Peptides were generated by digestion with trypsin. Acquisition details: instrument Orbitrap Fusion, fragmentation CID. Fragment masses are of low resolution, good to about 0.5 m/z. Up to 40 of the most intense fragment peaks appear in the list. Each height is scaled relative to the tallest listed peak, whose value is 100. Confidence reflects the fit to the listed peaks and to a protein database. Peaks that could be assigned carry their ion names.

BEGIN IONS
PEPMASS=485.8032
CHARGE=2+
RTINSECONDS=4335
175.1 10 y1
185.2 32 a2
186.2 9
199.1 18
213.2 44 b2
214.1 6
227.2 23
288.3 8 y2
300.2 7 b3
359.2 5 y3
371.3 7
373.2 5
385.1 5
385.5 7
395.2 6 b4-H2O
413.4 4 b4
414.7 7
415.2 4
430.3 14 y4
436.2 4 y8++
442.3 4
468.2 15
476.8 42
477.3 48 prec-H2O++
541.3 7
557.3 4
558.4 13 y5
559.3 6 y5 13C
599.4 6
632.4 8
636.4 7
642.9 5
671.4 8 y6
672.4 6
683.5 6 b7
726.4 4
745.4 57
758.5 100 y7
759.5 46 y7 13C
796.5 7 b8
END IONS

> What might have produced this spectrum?
VLSLQAAIR
Confidence: very high
Runners-up: nothing close